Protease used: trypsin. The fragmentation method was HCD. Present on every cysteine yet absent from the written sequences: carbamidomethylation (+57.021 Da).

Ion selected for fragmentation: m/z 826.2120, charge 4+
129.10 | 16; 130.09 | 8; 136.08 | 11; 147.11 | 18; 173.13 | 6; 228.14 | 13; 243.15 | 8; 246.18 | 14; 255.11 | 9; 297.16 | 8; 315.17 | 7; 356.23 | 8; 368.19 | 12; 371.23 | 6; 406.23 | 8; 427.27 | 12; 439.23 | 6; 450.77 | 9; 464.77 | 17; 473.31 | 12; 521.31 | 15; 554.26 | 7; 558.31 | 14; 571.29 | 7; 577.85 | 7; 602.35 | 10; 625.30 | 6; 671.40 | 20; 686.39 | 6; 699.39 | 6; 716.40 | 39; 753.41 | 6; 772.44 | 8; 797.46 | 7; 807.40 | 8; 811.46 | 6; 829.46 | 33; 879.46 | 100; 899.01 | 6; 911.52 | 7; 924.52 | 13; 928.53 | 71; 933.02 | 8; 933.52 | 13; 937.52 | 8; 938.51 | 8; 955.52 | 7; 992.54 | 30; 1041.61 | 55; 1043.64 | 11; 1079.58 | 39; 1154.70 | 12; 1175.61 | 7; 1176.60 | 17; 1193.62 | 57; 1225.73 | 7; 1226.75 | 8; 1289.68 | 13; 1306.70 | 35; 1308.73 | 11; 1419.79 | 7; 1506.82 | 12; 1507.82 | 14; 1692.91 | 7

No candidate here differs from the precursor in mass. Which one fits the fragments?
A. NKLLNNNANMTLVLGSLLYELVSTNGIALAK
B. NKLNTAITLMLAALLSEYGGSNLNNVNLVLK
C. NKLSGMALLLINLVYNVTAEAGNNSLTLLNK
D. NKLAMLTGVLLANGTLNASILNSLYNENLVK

Choice D, NKLAMLTGVLLANGTLNASILNSLYNENLVK. Counting the matched b and y ions gives 6 for A, 3 for B, 9 for C and 26 for D.

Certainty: 99%
Peak assignments: 129.10 -> y1-H2O | 130.09 -> y1-NH3 | 136.08 -> Imm-Y | 147.11 -> y1 | 228.14 -> internal LN | 243.15 -> b2 | 246.18 -> y2 | 297.16 -> internal LNS-H2O | 315.17 -> internal LNS | 356.23 -> b3 | 371.23 -> internal LTGV | 406.23 -> b8-H2O++ | 427.27 -> b4 | 464.77 -> b9++ | 473.31 -> y4 | 521.31 -> b10++ | 558.31 -> b5 | 577.85 -> b11++ | 602.35 -> y5 | 671.40 -> b6 | 716.40 -> y6 | 772.44 -> b7 | 797.46 -> b16-NH3++ | 811.46 -> b8-H2O | 829.46 -> b8 | 879.46 -> y7 | 928.53 -> b9 | 933.02 -> b19-H2O++ | 933.52 -> b19-NH3++ | 992.54 -> y8 | 1041.61 -> b10 | 1079.58 -> y9 | 1154.70 -> b11 | 1175.61 -> y10-H2O | 1176.60 -> y10-NH3 | 1193.62 -> y10 | 1225.73 -> b12 | 1289.68 -> y11-NH3 | 1306.70 -> y11 | 1419.79 -> y12 | 1506.82 -> y13 | 1507.82 -> y13 isotope